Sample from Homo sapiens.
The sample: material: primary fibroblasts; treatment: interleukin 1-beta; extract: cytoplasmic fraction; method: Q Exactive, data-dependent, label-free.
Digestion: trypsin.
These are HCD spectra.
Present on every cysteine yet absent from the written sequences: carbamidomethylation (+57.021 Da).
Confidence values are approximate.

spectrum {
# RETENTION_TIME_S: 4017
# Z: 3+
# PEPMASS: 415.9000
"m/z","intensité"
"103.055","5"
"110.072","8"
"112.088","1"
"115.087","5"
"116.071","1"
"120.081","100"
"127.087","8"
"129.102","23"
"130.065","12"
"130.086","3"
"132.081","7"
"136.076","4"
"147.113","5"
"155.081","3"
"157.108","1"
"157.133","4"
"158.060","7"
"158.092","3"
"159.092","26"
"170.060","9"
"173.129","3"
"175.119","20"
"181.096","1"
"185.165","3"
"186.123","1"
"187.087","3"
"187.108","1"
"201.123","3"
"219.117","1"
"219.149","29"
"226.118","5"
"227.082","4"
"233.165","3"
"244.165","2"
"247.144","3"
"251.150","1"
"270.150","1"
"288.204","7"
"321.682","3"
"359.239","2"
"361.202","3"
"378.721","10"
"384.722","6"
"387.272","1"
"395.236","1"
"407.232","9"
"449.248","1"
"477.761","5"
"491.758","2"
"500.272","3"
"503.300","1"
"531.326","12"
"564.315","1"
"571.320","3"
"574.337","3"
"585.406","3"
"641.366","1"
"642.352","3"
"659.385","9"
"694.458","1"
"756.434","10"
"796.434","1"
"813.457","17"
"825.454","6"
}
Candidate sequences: {"FVWGPQDKLR": "90%"}
Modifications: none | Elemental formula: C59H88N16O14 | Calculated monoisotopic mass: 1244.6666 Da | Precursor error: +9.3 ppm | Protein: Opioid growth factor receptor (OGFR, Q9NZT2) | Observed mass: 1244.678 Da | Order not fixed by the main ion series: F1-V2, D7-K8
Fragment matches:
- Imm-F, 120.08
- a2, 219.15
- Imm-W, 159.09
- y1, 175.12
- y7, 813.46
- y4, 531.33
- y6++, 378.72
- y6, 756.43
- y7++, 407.23
- y5, 659.39
- int GP-CO, 127.09
- y2, 288.20
- int PQ, 226.12
- int GP, 155.08
- y5-NH3, 642.35
- b2, 247.14
- y8++, 500.27
- y5-NH3++, 321.68
- y1-NH3, 158.09
- y8-NH3++, 491.76
- y1-H2O, 157.11
- y7-NH3, 796.43
- y5-H2O, 641.37
- Imm-R-NH3, 112.09